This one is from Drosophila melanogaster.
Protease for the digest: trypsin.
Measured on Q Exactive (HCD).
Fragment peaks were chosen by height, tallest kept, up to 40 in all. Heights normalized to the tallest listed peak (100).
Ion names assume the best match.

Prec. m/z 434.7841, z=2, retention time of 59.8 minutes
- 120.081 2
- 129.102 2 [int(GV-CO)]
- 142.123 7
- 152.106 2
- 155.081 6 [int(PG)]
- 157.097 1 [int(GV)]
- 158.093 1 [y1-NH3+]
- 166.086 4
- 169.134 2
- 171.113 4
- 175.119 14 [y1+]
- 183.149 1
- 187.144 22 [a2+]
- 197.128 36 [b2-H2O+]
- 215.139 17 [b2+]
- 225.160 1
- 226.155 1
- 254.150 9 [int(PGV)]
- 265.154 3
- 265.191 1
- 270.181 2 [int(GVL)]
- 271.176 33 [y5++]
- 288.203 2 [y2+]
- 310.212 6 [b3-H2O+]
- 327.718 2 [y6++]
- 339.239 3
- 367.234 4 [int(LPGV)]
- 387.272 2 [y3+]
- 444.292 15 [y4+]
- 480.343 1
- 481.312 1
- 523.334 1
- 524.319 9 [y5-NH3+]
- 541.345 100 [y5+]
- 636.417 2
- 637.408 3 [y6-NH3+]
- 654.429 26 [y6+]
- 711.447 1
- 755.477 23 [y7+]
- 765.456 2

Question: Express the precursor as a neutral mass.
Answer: Using (m/z − 1.00728) × 2, the mass is 867.554 Da.

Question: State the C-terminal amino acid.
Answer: Arginine, written R.

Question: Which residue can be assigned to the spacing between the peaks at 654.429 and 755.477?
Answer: That is a gap of 101.048, so it matches threonine (T) (residue mass 101.048).

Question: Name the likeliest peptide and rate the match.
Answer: ITLPGVLR, probability 99%

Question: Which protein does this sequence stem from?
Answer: H/ACA ribonucleoprotein complex subunit 4 (Nop60B, O44081), residues 313 to 320; it is shared, with other genes numbering 1.